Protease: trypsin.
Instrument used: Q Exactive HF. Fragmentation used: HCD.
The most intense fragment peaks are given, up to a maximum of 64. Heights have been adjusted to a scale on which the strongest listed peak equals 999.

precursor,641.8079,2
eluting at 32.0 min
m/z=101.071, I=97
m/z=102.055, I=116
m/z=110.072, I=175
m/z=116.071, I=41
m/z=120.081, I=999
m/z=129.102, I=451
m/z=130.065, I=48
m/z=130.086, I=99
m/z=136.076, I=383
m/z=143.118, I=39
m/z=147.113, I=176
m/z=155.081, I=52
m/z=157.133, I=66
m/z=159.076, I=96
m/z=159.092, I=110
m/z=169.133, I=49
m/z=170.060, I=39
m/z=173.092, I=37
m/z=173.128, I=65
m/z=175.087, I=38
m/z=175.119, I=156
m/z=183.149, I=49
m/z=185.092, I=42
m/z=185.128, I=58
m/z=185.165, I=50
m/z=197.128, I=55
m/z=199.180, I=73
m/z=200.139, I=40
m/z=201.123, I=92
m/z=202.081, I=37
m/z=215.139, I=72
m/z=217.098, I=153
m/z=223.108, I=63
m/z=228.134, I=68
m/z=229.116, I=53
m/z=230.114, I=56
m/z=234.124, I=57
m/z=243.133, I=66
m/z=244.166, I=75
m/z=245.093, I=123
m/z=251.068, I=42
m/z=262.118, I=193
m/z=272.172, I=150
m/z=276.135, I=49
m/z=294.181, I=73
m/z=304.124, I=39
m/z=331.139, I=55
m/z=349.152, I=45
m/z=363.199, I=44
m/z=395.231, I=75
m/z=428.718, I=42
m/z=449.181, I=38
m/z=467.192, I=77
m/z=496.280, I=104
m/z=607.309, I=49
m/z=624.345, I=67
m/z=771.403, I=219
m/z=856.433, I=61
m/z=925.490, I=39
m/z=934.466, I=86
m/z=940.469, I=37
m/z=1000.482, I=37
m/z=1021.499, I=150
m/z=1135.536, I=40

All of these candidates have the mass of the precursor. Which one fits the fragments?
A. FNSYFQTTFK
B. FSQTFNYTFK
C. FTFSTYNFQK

Option A, FNSYFQTTFK. Matches (b and y ions) = 10 for A, 4 for B and 2 for C.

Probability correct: 99%
Fragment matches: 101.071 [immonium Q], 120.081 [immonium F], 129.102 [y1-H2O], 130.086 [y1-NH3], 136.076 [immonium Y], 147.113 [y1], 202.081 [internal-NS], 230.114 [internal-QT], 234.124 [a2], 245.093 [b2-NH3], 262.118 [b2], 276.135 [internal-FQ], 294.181 [y2], 331.139 [b3-H2O], 349.152 [b3], 395.231 [y3], 496.280 [y4], 607.309 [y5-NH3], 771.403 [y6], 934.466 [y7], 1021.499 [y8], 1135.536 [y9]